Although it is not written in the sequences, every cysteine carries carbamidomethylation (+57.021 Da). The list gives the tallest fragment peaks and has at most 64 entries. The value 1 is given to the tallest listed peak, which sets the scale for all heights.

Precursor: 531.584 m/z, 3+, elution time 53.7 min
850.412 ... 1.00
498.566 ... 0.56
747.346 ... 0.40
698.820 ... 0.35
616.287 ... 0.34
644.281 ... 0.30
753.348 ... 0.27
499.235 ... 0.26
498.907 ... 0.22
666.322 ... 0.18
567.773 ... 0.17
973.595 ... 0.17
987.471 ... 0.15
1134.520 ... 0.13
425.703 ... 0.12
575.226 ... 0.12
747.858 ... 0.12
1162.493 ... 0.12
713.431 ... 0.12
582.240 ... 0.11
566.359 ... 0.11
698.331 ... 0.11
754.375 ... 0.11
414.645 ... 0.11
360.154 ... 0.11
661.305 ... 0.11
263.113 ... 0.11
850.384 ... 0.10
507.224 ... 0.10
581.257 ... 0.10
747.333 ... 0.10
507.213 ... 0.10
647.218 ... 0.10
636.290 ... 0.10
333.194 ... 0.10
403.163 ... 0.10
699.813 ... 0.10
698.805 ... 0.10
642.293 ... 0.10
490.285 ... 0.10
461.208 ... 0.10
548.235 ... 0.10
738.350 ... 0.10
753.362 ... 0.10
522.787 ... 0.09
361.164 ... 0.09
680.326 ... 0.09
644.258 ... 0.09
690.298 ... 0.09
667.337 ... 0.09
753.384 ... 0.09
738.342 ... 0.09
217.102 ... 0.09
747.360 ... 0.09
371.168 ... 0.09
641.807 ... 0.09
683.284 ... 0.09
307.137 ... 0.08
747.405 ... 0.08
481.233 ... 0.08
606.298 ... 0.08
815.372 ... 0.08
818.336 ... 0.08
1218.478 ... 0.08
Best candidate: VPDFFHPSGFEWK (confidence 99%)
Formula: C79H101N17O19
Theoretical neutral mass: 1591.7460 Da
From protein: D-xylose 1-dehydrogenase (NADP(+)) 2 (NEF87_002213, A0ABY6HQZ1)
Taxon: Candidatus Lokiarchaeum
Residues whose order the peaks leave open: D3-F4, G9-E11, W12-K13
Ion assignments:
  333.194 y2
  360.154 internal PDF
  425.703 y7^2
  498.566 y12^3
  507.224 internal PDFF
  567.773 y9^2
  606.298 b5
  644.281 internal PDFFH
  666.322 y5
  690.298 y11-NH3^2
  698.820 y11^2
  738.342 y12-H2O^2
  747.346 y12^2
  753.362 y6
  850.412 y7
  987.471 y8
  1134.520 y9

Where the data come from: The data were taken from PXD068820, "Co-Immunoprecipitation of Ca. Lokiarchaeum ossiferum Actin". Biological source: Candidatus Lokiarchaeum ossiferum. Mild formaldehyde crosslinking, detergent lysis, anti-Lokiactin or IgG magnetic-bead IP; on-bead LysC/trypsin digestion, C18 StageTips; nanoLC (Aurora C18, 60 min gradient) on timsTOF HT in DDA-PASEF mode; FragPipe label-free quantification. Enzyme used for proteolysis: trypsin. The measurements were made on timsTOF HT.